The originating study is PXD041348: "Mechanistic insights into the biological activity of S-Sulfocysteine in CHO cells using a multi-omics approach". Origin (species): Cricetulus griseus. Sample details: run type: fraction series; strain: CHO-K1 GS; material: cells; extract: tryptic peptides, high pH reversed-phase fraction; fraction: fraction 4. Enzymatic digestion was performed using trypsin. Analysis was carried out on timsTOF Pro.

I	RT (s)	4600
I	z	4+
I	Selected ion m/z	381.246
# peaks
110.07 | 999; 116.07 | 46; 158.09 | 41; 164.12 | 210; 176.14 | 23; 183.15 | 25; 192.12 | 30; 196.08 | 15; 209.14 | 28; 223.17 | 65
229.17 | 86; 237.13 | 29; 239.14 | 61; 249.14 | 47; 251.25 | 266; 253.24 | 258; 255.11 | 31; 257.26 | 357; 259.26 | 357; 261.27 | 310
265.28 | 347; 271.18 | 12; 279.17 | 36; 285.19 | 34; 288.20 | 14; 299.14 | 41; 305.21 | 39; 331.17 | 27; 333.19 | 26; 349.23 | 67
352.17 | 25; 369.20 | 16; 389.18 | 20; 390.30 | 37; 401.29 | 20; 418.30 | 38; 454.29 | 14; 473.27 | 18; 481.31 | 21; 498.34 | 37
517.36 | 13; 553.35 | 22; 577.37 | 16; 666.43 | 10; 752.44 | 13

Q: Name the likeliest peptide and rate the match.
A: (tmtpro)-LVHVDRPILR, 0.99

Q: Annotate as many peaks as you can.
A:
| m/z | ion |
|---|---|
| 110.07 | immonium H |
| 158.09 | y1-NH3 |
| 271.18 | y2-NH3 |
| 288.20 | y2 |
| 305.21 | cleaved tag |
| 390.30 | a1 |
| 401.29 | y3 |
| 418.30 | b1 |
| 481.31 | y4-NH3 |
| 498.34 | y4 |
| 752.44 | y6-NH3 |

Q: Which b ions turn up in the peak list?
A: b1.

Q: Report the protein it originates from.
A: Aspartyl aminopeptidase (Dnpep, A0A9J7F7L7), residues 154 to 163.